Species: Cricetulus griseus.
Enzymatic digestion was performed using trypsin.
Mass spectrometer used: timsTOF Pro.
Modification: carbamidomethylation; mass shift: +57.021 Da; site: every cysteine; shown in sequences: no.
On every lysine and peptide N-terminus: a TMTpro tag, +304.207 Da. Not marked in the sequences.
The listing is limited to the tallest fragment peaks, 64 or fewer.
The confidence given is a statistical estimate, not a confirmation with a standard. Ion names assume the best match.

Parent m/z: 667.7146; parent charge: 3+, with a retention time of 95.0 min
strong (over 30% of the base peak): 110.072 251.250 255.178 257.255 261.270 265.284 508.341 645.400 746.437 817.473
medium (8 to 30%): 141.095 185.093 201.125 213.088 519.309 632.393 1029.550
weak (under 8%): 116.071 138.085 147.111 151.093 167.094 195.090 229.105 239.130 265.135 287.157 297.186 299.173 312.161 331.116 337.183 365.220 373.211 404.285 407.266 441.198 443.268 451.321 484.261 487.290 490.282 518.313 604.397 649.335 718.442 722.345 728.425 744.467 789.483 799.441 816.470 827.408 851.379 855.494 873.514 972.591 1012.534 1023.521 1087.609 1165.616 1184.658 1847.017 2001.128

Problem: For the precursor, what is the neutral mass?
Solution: With 1.00728 as the proton mass, (m/z − 1.00728) × 3 = 2000.122 Da.

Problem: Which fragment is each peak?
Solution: {"y1 +K": 451.321, "y2 +G": 508.341, "y3 +H": 645.400, "y4 +V": 744.467, "y5 +E": 873.514, "y6 +V": 972.591, "y7 +D": 1087.609, "y8 +P": 1184.658, "b1 +V": 404.285, "b2 +D": 519.309, "b3 +I": 632.393, "b4 +N": 746.437, "b5 +A": 817.473, "b7 +PD": 1029.550, "y5-H2O": 855.494, "b4-H2O": 728.425, "b7-NH3": 1012.534, "a3": 604.397, "a4": 718.442, "a5": 789.483, "prec": 2001.128, "INA internal": 299.173, "PDVE internal": 441.198, "immonium H": 110.072}

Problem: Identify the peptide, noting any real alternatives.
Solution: VDINAPDVEVHGK 0.99